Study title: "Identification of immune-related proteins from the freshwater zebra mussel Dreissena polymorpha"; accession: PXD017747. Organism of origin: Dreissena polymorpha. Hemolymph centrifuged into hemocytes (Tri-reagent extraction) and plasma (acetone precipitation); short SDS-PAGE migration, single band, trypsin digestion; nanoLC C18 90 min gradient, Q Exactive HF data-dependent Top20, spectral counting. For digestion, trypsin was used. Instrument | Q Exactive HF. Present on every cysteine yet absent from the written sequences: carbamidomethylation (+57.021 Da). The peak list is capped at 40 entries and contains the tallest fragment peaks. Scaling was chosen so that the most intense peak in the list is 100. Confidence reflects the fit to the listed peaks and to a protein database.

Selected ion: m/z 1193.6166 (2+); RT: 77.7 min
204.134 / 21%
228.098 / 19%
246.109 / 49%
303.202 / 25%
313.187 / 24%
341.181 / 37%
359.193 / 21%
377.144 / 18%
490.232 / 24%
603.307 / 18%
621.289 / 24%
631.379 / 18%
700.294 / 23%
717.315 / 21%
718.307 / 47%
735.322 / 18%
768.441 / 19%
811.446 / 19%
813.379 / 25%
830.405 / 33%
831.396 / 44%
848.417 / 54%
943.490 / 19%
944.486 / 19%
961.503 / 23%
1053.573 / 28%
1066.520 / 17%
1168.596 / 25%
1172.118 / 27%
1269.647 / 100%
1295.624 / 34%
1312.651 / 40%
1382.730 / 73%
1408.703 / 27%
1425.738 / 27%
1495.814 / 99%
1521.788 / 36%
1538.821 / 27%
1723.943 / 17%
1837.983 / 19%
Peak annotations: no assignments
ID: unidentified
Observed mass: 2385.219 Da